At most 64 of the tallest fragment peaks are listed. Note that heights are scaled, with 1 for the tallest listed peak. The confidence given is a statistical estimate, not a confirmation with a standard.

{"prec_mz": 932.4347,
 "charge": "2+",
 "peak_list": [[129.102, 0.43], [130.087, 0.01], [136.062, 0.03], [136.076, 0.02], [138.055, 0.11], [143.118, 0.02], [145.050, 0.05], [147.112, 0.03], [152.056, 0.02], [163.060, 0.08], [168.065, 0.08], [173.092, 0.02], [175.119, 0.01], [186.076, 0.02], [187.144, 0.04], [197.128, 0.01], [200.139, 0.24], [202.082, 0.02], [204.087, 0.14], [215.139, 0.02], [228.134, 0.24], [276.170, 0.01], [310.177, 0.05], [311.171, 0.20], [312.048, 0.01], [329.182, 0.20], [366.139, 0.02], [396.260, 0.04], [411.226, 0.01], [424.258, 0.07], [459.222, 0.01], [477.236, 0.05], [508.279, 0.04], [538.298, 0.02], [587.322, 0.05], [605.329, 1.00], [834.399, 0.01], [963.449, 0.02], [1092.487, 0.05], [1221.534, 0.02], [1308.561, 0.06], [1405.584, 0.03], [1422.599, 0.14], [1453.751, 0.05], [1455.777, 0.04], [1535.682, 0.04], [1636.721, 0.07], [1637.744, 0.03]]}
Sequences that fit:
  (+57.02)-VATLNSEEENDPPTYK (65%)
Peak labels: 147.112 y1 | 310.177 y2 | 411.226 y3 | 508.279 y4 | 605.329 y5 | 834.399 y7 | 963.449 y8 | 1092.487 y9 | 1221.534 y10 | 1308.561 y11 | 1422.599 y12 | 1535.682 y13 | 1636.721 y14 | 228.134 b2 | 329.182 b3 | 130.087 y1-NH3 | 587.322 y5-H2O | 1405.584 y12-NH3 | 311.171 b3-H2O | 424.258 b4-H2O | 538.298 b5-H2O | 129.102 a1 | 200.139 a2 | 173.092 internal-AT | 187.144 internal-TL-CO | 197.128 internal-TL-H2O | 202.082 internal-NS | 215.139 internal-TL | 459.222 internal-PPTY | 136.076 imm Y

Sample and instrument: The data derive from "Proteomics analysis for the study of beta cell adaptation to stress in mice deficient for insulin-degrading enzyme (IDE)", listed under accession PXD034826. This one is from Mus musculus. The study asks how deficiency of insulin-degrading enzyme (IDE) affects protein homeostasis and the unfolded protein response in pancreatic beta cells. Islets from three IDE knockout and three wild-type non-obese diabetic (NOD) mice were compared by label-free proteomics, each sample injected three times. Experimental condition: strain: NOD; material: pancreatic islets. Protein digestion was performed with trypsin. Tandem mass spectra were obtained on timsTOF. Multiply charged fragments may be listed at their singly charged m/z, since the data were charge-deconvoluted.